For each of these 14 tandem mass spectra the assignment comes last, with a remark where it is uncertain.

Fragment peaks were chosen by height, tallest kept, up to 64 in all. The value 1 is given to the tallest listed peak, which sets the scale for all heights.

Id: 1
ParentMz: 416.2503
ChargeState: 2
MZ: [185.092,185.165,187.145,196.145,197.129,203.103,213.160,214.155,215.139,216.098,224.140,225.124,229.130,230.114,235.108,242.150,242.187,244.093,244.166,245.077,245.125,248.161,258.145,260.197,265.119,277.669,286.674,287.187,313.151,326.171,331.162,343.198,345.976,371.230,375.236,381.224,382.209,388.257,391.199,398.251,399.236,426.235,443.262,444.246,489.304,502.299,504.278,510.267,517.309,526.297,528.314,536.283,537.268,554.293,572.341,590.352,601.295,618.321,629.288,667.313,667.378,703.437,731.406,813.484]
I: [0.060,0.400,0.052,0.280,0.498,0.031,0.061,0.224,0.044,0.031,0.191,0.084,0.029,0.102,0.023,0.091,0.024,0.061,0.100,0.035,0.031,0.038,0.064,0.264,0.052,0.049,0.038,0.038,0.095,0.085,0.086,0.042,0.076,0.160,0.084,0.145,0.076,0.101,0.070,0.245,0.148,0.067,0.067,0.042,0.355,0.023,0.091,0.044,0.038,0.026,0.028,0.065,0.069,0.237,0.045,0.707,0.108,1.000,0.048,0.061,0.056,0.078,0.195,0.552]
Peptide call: QLTTQLK
ID confidence: strong
Fragment assignments: {"y2": 260.197, "y3": 388.257, "y4": 489.304, "y5": 590.352, "y6": 703.437, "b2": 242.150, "b3": 343.198, "b4": 444.246, "y2-H2O": 242.187, "y3-NH3": 371.230, "y5-H2O": 572.341, "y5-H2O++": 286.674, "b2-H2O": 224.140, "b2-NH3": 225.124, "b3-NH3": 326.171, "b4-H2O": 426.235, "b5-H2O": 554.293, "b6-H2O": 667.378, "a2": 214.155, "internal-TTQ-H2O": 313.151, "internal-TTQ": 331.162}

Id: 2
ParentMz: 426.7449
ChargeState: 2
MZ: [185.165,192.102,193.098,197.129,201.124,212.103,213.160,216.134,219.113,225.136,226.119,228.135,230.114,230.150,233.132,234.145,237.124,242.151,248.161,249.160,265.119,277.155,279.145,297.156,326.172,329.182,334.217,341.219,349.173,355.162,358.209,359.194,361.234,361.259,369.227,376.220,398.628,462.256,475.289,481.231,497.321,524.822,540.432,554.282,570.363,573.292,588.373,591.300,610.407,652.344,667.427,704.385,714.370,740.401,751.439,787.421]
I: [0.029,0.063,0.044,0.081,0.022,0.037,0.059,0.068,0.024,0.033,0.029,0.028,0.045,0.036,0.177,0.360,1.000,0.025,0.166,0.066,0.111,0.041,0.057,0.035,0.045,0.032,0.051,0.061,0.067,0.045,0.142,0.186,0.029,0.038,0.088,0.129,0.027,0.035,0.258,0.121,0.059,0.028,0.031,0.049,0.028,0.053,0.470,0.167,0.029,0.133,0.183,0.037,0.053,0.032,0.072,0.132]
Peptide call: TYLVQTK
ID confidence: strong
Fragment assignments: {"y2": 248.161, "y3": 376.220, "y4": 475.289, "y5": 588.373, "y6": 751.439, "b2": 265.119, "y2-H2O": 230.150, "y3-H2O": 358.209, "y3-NH3": 359.194, "y5-H2O": 570.363, "a2": 237.124, "internal-LV-CO": 185.165, "internal-QT-H2O": 212.103, "internal-LV": 213.160, "internal-VQ": 228.135, "internal-QT": 230.114, "internal-YL-CO": 249.160, "internal-YL": 277.155, "internal-VQT": 329.182, "internal-LVQ": 341.219}

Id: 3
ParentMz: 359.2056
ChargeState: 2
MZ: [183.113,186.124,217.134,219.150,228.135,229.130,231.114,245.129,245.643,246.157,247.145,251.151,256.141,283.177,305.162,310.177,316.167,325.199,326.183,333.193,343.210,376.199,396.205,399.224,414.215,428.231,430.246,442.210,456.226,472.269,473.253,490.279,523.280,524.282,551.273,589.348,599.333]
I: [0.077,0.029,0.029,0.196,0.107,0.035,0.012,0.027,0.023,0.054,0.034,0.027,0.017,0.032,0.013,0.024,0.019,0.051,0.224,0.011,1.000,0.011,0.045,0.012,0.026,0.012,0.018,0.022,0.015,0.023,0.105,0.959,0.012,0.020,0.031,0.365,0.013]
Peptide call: GAVFPAR
ID confidence: moderate
Fragment assignments: {"y2": 246.157, "y3": 343.210, "y4": 490.279, "y4++": 245.643, "y5": 589.348, "b3": 228.135, "y2-NH3": 229.130, "y3-H2O": 325.199, "y3-NH3": 326.183, "y4-H2O": 472.269, "y4-NH3": 473.253, "internal-FP-CO": 217.134, "internal-VF-CO": 219.150, "internal-FP": 245.129, "internal-VF": 247.145, "internal-FPA": 316.167}

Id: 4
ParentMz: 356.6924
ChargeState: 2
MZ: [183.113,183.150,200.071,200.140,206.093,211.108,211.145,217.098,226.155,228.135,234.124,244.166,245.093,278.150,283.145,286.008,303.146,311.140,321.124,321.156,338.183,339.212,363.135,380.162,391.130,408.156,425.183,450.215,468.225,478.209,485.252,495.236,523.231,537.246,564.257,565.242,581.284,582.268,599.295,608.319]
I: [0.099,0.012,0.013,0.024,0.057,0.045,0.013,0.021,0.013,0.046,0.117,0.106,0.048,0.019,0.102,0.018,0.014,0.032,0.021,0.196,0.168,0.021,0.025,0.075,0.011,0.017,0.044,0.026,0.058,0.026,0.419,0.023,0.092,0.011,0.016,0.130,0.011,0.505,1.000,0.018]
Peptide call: no peptide assigned

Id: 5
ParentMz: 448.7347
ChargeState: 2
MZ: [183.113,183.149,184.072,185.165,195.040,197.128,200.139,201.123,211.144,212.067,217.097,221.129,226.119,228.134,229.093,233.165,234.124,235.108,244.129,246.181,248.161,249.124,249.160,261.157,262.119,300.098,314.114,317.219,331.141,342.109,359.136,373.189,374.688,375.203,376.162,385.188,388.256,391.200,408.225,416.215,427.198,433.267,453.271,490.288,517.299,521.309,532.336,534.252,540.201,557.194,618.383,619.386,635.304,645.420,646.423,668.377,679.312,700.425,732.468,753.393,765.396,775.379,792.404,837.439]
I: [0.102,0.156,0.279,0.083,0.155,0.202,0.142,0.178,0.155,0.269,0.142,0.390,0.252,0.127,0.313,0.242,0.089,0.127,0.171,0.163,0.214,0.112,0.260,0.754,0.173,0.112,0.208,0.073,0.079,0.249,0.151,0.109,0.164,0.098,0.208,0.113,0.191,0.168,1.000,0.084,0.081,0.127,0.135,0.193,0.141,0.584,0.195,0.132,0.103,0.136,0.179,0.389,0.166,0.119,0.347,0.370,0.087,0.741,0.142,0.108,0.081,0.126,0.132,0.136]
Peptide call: NNFLFNK
ID confidence: moderate
Fragment assignments: {"y2": 261.157, "y3": 408.225, "y4": 521.309, "y5": 668.377, "b2": 229.093, "b3": 376.162, "y2-NH3": 244.129, "y3-NH3": 391.200, "y6-NH3": 765.396, "b2-NH3": 212.067, "b3-NH3": 359.136, "internal-NFL": 375.203}

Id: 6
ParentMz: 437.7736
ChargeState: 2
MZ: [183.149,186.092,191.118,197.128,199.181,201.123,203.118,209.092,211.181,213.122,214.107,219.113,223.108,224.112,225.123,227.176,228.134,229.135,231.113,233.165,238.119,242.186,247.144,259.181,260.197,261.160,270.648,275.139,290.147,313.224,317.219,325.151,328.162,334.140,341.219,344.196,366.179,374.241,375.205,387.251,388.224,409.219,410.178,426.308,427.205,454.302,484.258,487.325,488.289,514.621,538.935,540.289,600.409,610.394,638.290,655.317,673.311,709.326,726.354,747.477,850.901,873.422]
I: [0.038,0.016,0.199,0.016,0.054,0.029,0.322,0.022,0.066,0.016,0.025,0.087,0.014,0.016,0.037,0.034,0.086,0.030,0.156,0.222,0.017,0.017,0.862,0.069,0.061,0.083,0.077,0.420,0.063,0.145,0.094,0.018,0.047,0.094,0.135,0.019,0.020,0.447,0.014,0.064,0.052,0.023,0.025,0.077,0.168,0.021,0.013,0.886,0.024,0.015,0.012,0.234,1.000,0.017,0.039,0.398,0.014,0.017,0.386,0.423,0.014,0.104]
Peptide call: no confident match

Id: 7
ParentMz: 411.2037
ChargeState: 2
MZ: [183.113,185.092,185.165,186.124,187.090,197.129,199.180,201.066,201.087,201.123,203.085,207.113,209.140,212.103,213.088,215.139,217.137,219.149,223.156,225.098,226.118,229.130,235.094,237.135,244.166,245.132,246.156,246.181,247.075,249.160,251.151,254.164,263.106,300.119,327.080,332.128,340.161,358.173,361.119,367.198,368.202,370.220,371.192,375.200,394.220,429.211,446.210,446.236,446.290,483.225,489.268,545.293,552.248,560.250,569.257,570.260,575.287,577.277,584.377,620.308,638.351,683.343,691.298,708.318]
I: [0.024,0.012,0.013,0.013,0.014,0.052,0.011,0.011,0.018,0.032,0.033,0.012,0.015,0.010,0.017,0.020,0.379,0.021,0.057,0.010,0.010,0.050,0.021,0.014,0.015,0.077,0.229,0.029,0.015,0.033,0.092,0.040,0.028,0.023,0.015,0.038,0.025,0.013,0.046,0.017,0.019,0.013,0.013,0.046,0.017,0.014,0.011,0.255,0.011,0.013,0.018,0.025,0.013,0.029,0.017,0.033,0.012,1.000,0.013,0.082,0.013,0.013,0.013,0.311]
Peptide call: LMMAEAR
ID confidence: strong
Fragment assignments: {"y2": 246.156, "y3": 375.200, "y4": 446.236, "y5": 577.277, "y6": 708.318, "b2": 245.132, "y2-NH3": 229.130, "y5-NH3": 560.250, "a2": 217.137, "internal-AE": 201.087, "internal-MA": 203.085, "internal-MAE": 332.128}

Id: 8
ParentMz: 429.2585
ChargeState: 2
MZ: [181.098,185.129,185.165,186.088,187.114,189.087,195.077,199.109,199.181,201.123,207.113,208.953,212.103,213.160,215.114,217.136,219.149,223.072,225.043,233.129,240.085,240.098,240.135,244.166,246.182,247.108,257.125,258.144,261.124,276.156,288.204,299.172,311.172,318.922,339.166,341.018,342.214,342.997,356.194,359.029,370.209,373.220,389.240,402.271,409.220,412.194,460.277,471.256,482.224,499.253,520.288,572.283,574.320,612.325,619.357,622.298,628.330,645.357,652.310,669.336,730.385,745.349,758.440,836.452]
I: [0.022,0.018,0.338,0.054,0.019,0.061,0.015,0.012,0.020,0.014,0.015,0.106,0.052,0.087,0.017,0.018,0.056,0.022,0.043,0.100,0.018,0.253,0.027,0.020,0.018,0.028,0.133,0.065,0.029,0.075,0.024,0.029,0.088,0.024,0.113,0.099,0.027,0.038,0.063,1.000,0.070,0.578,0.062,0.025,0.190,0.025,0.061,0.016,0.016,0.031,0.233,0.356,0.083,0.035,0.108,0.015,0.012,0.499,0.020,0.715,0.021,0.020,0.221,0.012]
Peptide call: VLANALEK
ID confidence: strong
Fragment assignments: {"y2": 276.156, "y3": 389.240, "y4": 460.277, "y5": 574.320, "y6": 645.357, "y7": 758.440, "b2": 213.160, "y2-H2O": 258.144, "y6-NH3": 628.330, "a2": 185.165, "internal-ANA": 257.125, "internal-LAN": 299.172, "internal-LANA": 370.209}

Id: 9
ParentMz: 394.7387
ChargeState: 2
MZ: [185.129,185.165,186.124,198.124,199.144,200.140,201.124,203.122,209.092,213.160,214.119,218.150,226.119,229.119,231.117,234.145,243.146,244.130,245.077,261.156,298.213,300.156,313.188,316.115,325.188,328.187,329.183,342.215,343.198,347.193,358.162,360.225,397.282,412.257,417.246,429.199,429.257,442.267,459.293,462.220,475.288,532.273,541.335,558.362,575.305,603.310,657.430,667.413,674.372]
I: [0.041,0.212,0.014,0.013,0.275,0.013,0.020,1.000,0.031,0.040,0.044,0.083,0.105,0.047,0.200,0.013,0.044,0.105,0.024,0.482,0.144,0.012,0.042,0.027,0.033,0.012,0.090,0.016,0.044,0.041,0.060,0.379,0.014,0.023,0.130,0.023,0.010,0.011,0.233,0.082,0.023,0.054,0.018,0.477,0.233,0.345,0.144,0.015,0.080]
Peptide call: MVVVVNK
ID confidence: strong
Fragment assignments: {"y2": 261.156, "y3": 360.225, "y4": 459.293, "y5": 558.362, "y6": 657.430, "b2": 231.117, "b4": 429.257, "y2-H2O": 243.146, "y2-NH3": 244.130, "y3-H2O": 342.215, "y3-NH3": 343.198, "y4-NH3": 442.267, "y5-NH3": 541.335, "a2": 203.122, "internal-VN-CO": 186.124, "internal-VV": 199.144, "internal-VN": 214.119, "internal-VVV": 298.213, "internal-VVN": 313.188, "internal-VVVV": 397.282, "internal-VVVN": 412.257}

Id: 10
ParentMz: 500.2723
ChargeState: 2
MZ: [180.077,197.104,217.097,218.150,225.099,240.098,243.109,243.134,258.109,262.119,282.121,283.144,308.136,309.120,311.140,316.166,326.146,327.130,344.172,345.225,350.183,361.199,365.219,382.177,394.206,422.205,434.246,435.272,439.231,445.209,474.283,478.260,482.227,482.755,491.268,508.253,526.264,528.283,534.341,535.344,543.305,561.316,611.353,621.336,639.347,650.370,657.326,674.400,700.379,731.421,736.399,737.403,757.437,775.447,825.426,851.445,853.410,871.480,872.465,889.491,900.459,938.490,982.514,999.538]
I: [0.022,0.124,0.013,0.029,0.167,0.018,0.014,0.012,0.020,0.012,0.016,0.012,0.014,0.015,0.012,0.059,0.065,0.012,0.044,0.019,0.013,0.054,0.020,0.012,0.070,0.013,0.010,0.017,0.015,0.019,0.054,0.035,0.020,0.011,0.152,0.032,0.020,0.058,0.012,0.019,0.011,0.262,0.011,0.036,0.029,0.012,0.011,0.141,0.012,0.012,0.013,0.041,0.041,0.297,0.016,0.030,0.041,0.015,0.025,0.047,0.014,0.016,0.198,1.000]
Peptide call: unidentified

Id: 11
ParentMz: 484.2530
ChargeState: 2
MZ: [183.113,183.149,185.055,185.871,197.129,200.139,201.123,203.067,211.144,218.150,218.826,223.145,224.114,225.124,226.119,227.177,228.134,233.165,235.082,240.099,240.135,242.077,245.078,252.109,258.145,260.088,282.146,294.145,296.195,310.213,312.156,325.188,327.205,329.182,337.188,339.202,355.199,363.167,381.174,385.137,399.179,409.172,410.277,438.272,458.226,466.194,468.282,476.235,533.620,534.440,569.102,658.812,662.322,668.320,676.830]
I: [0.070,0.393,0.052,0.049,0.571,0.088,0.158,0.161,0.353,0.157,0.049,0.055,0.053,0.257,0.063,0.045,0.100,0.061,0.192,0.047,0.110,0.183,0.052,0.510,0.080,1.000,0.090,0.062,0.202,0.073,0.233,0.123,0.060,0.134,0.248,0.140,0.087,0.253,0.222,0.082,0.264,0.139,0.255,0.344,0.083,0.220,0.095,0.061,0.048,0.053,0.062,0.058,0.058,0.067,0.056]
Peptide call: no peptide assigned

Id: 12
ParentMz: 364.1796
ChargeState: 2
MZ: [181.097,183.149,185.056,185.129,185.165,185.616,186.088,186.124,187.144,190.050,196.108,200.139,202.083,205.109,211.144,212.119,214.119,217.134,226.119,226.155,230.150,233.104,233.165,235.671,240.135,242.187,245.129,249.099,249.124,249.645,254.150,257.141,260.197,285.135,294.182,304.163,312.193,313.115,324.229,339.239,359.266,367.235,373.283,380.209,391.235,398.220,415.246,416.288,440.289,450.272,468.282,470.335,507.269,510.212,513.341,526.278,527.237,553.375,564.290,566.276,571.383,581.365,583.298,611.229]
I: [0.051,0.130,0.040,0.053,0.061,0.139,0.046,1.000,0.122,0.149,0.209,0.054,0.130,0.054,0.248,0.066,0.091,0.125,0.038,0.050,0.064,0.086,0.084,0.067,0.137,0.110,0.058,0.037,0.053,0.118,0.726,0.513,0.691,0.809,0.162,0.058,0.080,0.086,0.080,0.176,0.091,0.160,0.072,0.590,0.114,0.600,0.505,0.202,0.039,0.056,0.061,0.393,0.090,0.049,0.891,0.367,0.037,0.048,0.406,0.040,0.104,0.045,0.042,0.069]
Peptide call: no confident match

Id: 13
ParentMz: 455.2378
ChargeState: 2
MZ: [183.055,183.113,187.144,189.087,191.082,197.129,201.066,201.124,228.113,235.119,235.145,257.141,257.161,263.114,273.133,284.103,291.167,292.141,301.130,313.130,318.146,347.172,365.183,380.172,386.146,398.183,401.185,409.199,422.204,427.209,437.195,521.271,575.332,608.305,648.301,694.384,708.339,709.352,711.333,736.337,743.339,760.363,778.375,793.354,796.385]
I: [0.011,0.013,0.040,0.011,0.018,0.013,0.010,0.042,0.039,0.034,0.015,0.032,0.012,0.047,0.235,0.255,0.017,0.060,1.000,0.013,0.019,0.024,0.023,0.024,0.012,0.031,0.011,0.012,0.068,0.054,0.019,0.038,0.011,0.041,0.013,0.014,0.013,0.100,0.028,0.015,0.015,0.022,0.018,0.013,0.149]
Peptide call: no confident match

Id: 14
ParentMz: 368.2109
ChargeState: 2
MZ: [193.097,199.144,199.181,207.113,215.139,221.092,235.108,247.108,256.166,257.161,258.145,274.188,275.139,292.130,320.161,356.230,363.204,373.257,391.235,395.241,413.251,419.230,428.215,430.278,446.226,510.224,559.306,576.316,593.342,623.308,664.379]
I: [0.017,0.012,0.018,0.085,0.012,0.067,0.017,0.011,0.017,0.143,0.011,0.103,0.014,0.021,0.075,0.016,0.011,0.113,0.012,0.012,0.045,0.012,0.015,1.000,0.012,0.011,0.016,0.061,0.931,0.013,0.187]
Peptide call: AAYGVVR
ID confidence: strong
Fragment assignments: {"y2": 274.188, "y3": 373.257, "y4": 430.278, "y5": 593.342, "y6": 664.379, "y2-NH3": 257.161, "y3-NH3": 356.230, "y4-NH3": 413.251, "y5-NH3": 576.316, "internal-YG-CO": 193.097, "internal-VV": 199.144, "internal-AY-CO": 207.113, "internal-YG": 221.092, "internal-AY": 235.108, "internal-GVV": 256.166, "internal-AYG": 292.130, "internal-YGV": 320.161, "internal-YGVV": 419.230}

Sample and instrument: The origin of the sample is Saccharomyces cerevisiae. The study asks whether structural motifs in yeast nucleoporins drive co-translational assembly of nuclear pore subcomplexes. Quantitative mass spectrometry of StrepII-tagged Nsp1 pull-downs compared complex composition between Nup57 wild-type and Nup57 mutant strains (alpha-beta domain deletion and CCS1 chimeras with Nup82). Proteins were proteolysed with trypsin. Acquisition was done on Orbitrap Fusion Lumos. The peak lists were processed by MaxQuant, which moves fragments of known charge to their 1+ m/z.